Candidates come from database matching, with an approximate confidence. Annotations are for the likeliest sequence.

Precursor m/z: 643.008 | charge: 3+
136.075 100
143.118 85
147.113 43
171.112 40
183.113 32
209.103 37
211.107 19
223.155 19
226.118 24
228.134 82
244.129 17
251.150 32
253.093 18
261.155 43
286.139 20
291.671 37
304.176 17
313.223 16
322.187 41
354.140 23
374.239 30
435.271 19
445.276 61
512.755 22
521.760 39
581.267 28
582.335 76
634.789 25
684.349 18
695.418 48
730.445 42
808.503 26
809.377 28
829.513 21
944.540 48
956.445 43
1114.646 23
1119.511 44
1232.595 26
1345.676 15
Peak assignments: no ion series assigned
Peptide candidates: unknown

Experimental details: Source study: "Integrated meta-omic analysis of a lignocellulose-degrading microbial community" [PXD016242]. enzyme=trypsin. Run on Q Exactive, fragmented with HCD.